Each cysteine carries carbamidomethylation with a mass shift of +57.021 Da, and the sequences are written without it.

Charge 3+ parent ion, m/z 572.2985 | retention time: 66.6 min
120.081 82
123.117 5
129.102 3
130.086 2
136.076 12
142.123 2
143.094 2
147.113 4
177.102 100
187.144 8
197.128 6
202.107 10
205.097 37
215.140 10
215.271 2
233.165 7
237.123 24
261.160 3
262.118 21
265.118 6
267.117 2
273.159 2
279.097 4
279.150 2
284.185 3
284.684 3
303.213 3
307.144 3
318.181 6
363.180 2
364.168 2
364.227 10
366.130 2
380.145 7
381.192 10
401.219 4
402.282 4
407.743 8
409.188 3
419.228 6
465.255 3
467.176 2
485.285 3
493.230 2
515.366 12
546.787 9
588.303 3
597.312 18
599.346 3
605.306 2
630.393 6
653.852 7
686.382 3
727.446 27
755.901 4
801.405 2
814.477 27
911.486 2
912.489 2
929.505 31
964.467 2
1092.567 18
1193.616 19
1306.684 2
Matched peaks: 147.113 y(1), 303.213 y(2), 402.282 y(3), 515.366 y(4), 630.393 y(5), 727.446 y(6), 364.227 y(6)++, 814.477 y(7), 407.743 y(7)++, 929.505 y(8), 465.255 y(8)++, 1092.567 y(9), 546.787 y(9)++, 1193.616 y(10), 597.312 y(10)++, 653.852 y(11)++, 755.901 y(13)++, 205.097 b(2), 262.118 b(3), 409.188 b(4), 129.102 y(1)-H2O, 130.086 y(1)-NH3, 911.486 y(8)-H2O, 588.303 y(10)-H2O++, 605.306 b(6)-H2O, 177.102 a(2), 381.192 a(4), 187.144 internal-IT-CO, 197.128 internal-IT-H2O, 215.140 internal-IT, 233.165 internal-FI-CO, 237.123 internal-TY-CO, 261.160 internal-FI, 265.118 internal-TY, 279.097 internal-YD, 318.181 internal-GFI, 366.130 internal-YDS, 380.145 internal-TYD, 419.228 internal-GFIT, 467.176 internal-TYDS, 493.230 internal-ITYD, 120.081 imm. F, 136.076 imm. Y
First choice: GFGFITYDSPDIVRK
Chance of being right: 99%
Close rivals: none close
PTMs: none
Chemical formula: C80H119N19O23
Calculated monoisotopic mass: 1713.8726 Da
Mass error: +0.6 ppm
Backbone bonds with an ion: 13 of 14
From protein: RNA-binding protein, putative (Esi_0208_0011, D7FQT7)
Residues: 217-231
Order taken from the database: G1-F2

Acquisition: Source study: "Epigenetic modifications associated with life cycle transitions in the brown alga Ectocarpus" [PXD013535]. The sample under study is from Ectocarpus siliculosus. Sample details: strain: Ec32; material: histones from isolated nuclei; extract: acid-extracted histones, SDS-PAGE gel band, protease digest. The protease used was trypsin. Note that the data were acquired on Q Exactive HF-X with HCD fragmentation.